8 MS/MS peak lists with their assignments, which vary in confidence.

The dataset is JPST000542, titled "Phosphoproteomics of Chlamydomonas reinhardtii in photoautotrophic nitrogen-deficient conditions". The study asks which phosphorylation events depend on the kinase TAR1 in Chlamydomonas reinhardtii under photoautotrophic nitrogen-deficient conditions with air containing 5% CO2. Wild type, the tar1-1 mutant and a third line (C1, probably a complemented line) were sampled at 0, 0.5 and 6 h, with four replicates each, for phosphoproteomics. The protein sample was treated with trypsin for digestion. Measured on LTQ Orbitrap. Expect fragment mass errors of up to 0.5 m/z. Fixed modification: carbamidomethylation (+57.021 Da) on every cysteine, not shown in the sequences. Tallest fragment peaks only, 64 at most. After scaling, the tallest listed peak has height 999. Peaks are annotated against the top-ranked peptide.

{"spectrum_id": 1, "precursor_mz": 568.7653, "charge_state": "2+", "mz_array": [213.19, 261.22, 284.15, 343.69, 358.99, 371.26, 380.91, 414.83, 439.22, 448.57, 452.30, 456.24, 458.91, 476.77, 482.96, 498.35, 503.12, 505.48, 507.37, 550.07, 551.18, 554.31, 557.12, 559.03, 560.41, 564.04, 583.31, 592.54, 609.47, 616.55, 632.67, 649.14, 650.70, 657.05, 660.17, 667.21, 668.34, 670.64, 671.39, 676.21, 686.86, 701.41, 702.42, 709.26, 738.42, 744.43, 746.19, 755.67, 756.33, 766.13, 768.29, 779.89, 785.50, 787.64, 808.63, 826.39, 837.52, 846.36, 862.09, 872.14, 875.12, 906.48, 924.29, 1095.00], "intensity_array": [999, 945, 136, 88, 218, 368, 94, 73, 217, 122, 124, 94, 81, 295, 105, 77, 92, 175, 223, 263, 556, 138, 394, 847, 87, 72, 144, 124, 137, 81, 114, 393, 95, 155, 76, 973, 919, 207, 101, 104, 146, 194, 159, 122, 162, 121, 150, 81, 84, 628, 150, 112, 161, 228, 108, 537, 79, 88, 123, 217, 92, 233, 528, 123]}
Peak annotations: 213.19 -> y(2); 284.15 -> y(3); 371.26 -> y(4); 439.22 -> a(4); 452.30 -> y(5)-H2O; 456.24 -> b(5)-H3PO4; 554.31 -> b(5); 583.31 -> y(6); 667.21 -> b(6); 785.50 -> y(8); 826.39 -> b(9)-H3PO4; 906.48 -> b(9)-H2O; 924.29 -> b(9)
Likeliest peptide: S(ph)LADSIVSAPP (0.90); SLADS(ph)IVSAPP (0.10)
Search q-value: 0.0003

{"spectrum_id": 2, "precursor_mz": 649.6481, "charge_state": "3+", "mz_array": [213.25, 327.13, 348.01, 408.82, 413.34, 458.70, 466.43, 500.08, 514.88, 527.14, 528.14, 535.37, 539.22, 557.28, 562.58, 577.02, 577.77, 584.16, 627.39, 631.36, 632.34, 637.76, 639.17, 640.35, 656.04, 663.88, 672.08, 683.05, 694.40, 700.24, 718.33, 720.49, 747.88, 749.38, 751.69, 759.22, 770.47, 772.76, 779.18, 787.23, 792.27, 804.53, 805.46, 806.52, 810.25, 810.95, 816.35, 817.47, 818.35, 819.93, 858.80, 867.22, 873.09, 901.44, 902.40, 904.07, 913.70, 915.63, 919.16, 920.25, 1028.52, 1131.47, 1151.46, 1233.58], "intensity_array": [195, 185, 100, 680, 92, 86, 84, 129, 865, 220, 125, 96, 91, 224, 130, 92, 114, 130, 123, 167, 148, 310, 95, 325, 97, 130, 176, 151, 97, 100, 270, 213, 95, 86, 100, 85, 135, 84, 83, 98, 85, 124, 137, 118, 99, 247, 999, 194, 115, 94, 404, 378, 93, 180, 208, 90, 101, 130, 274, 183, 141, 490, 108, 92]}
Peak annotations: 408.82 -> y(8)++; 466.43 -> y(9)++; 514.88 -> y(10)++; 557.28 -> b(10)-H2O++; 672.08 -> y(13)++ or b(12)++; 718.33 -> b(6); 772.76 -> b(14)++; 805.46 -> b(7); 810.25 -> y(15)++; 816.35 -> y(8); 817.47 -> y(8) isotope; 867.22 -> y(16)++; 902.40 -> b(8)-NH3; 1028.52 -> y(10); 1131.47 -> b(10)
Likeliest peptide: DVLYNLSNPDPDAEASVK (0.90)
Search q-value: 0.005

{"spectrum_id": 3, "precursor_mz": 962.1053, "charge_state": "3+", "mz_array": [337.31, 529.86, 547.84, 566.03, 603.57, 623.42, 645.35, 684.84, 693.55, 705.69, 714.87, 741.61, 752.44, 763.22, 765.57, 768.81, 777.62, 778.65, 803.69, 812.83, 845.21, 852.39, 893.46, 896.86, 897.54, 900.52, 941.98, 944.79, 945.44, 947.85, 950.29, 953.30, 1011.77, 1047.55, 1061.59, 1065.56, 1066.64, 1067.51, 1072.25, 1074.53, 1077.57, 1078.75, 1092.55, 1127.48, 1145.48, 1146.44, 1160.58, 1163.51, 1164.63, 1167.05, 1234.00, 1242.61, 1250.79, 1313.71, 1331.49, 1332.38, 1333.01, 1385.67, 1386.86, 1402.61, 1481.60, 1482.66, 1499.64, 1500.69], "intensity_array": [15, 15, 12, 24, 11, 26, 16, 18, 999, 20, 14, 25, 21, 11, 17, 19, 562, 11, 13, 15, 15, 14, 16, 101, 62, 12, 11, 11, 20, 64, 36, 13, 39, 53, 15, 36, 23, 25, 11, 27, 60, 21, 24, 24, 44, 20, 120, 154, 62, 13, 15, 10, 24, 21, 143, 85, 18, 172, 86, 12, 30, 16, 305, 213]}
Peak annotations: 623.42 -> y(5); 693.55 -> y(12)++; 752.44 -> y(6); 777.62 -> y(14)++; 893.46 -> b(9)-H3PO4; 896.86 -> y(17)++; 1011.77 -> y(19)++; 1065.56 -> b(11)-H3PO4; 1066.64 -> b(11)-H3PO4 isotope; 1074.53 -> b(10)-H2O; 1077.57 -> y(9); 1078.75 -> y(9) isotope; 1092.55 -> b(10); 1145.48 -> b(11)-H2O; 1146.44 -> b(11)-H2O isotope; 1163.51 -> b(11); 1164.63 -> b(11) isotope; 1331.49 -> b(13); 1332.38 -> b(13) isotope; 1385.67 -> y(12); 1386.86 -> y(12) isotope; 1481.60 -> b(15)-H2O; 1499.64 -> b(15); 1500.69 -> b(15) isotope
Likeliest peptide: EGT(ph)PTPEAQTAPAPAPPNPDLEAYNQK (0.50); EGTPT(ph)PEAQTAPAPAPPNPDLEAYNQK (0.35)

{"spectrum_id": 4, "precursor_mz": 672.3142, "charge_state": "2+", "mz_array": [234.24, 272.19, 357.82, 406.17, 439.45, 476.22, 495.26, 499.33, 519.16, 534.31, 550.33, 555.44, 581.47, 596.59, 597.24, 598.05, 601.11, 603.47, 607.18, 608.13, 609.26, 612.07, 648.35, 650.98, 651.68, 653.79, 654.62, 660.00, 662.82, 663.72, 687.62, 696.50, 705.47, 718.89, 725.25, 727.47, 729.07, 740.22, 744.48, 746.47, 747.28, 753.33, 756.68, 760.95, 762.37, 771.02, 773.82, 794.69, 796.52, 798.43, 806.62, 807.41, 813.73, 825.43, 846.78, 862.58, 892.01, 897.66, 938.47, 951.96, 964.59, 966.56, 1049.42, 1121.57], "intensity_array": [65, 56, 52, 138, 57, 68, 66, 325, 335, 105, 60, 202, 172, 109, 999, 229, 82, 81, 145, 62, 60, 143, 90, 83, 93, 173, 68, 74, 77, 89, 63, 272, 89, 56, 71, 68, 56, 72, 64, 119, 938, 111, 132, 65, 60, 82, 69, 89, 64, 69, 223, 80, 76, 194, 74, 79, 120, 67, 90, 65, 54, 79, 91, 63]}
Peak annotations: 406.17 -> b(3); 499.33 -> y(5)-H3PO4; 519.16 -> b(4); 597.24 -> y(5); 598.05 -> y(5) isotope; 648.35 -> b(5); 696.50 -> y(6); 727.47 -> y(7)-H3PO4; 747.28 -> b(6); 825.43 -> y(7); 938.47 -> y(8)
Likeliest peptide: (ac)-SYLLEVPS(ph)TGR (0.60); (ac)-SYLLEVPST(ph)GR (0.35)

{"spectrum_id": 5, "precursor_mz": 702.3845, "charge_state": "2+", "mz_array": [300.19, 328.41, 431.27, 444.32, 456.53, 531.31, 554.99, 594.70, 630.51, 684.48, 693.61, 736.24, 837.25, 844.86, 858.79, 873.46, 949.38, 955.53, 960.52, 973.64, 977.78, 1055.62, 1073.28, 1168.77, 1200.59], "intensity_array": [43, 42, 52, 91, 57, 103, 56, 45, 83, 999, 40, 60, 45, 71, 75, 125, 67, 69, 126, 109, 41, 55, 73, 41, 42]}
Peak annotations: 300.19 -> b(3)-H2O; 431.27 -> b(4); 444.32 -> y(4); 531.31 -> y(5); 630.51 -> y(6); 693.61 -> precursor-H2O++; 873.46 -> b(8); 955.53 -> y(9)-H2O; 960.52 -> b(9); 973.64 -> y(9); 1055.62 -> b(10)-H2O; 1168.77 -> b(11)-H2O
Likeliest peptide: DTTLDDLVSILAK (0.99)
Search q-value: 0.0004

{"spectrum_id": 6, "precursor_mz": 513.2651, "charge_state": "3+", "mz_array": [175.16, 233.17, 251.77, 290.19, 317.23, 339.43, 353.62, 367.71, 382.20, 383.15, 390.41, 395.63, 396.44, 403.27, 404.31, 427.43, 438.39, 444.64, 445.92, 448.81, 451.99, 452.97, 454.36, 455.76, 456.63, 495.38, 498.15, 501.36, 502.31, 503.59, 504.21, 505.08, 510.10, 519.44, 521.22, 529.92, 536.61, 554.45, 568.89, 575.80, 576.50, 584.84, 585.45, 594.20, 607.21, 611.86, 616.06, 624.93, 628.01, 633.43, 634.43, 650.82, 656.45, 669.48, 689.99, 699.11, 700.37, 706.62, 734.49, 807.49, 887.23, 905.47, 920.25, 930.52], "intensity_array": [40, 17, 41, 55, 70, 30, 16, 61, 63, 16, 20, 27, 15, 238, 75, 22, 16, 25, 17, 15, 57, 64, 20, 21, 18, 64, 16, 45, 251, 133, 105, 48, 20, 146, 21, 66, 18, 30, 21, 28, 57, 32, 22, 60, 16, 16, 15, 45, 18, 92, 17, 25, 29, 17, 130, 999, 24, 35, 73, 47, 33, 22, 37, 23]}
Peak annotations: 175.16 -> y(1); 290.19 -> y(2); 317.23 -> y(5)++; 367.71 -> y(6)++; 382.20 -> b(4)-H3PO4; 383.15 -> b(4)-H3PO4 isotope; 403.27 -> y(3); 502.31 -> y(4); 519.44 -> b(10)-H3PO4++; 529.92 -> y(9)++; 575.80 -> b(11)-H3PO4++; 624.93 -> b(11)++; 633.43 -> y(5) or b(12)-H3PO4++; 734.49 -> y(6); 807.49 -> b(8)-H3PO4; 905.47 -> b(8); 930.52 -> y(8)
Likeliest peptide: AS(ph)IQKPVTMVLDR (0.99)
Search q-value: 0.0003

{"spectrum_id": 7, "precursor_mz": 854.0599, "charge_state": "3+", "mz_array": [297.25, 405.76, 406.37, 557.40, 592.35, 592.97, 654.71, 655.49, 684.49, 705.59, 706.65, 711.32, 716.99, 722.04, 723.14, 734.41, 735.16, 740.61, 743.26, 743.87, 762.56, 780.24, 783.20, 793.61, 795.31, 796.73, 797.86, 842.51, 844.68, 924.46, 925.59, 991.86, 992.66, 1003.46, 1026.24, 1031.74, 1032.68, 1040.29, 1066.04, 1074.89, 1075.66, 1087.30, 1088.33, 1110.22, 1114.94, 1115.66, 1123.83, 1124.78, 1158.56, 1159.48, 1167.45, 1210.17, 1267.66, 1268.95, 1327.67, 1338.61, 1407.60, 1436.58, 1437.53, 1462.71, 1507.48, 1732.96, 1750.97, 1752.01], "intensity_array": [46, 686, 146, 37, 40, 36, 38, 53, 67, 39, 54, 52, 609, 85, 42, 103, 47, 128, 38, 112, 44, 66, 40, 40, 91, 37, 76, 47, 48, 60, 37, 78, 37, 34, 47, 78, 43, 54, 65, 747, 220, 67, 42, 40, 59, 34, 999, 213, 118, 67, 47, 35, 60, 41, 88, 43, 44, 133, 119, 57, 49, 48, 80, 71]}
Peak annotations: 297.25 -> b(4)-H2O; 405.76 -> y(7)++; 557.40 -> y(5); 592.35 -> y(10)++; 716.99 -> y(20)+++ or y(21)-H3PO4+++; 740.61 -> y(22)-H3PO4+++; 924.46 -> b(19)++; 1026.24 -> y(20)-H3PO4++; 1031.74 -> y(19)++; 1066.04 -> y(20)-H2O++; 1074.89 -> y(20)++; 1110.22 -> y(22)-H3PO4++; 1123.83 -> y(21)++; 1750.97 -> b(18); 1752.01 -> b(18) isotope
Likeliest peptide: AATAPSGS(ph)ENGAVAIEEDPRPTSPR (0.45); AATAPS(ph)GSENGAVAIEEDPRPTSPR (0.40)

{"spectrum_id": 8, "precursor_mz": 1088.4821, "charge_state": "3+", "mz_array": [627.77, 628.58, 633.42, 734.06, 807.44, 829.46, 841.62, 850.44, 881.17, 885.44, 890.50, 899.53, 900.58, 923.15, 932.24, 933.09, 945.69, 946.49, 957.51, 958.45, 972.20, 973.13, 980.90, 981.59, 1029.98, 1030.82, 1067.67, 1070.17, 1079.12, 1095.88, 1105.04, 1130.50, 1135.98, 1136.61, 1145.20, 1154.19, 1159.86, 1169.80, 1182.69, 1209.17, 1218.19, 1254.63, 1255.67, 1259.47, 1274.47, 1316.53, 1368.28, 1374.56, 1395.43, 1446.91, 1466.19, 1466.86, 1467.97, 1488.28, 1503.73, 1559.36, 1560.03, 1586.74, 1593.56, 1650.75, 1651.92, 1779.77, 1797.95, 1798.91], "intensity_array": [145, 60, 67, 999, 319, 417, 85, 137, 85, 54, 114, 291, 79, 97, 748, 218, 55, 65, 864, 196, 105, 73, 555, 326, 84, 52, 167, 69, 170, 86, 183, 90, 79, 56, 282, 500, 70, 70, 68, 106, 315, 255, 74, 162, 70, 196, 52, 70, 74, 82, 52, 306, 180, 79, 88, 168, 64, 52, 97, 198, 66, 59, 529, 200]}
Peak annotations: 627.77 -> y(14)++; 633.42 -> y(7); 734.06 -> y(16)++; 807.44 -> y(17)++; 829.46 -> y(9); 850.44 -> b(15)-H3PO4++; 881.17 -> y(18)++; 890.50 -> b(15)-H2O++; 899.53 -> b(15)++; 945.69 -> y(19)++; 957.51 -> y(11); 958.45 -> y(11) isotope; 1067.67 -> y(21)++; 1095.88 -> b(19)-H2O++ or b(19)-NH3++; 1130.50 -> b(10); 1145.20 -> b(20)-H2O++; 1154.19 -> b(20)++; 1182.69 -> b(21)++; 1209.17 -> b(22)-H2O++; 1218.19 -> b(22)++; 1254.63 -> y(14); 1255.67 -> y(14) isotope; 1259.47 -> b(11); 1316.53 -> b(24)++; 1368.28 -> y(25)++; 1374.56 -> b(12); 1395.43 -> b(26)++; 1466.86 -> y(16); 1467.97 -> y(16) isotope; 1488.28 -> b(28)++; 1503.73 -> y(28)++ or b(13); 1559.36 -> b(30)++; 1650.75 -> b(14); 1651.92 -> b(14) isotope; 1779.77 -> b(15)-H2O; 1797.95 -> b(15); 1798.91 -> b(15) isotope
Likeliest peptide: GTVAAEKT(ph)EYEDEFM(ox)PDPTVGAPVSAADAAK (0.60); GTVAAEKTEY(ph)EDEFM(ox)PDPTVGAPVSAADAAK (0.20); GT(ph)VAAEKTEYEDEFM(ox)PDPTVGAPVSAADAAK (0.15)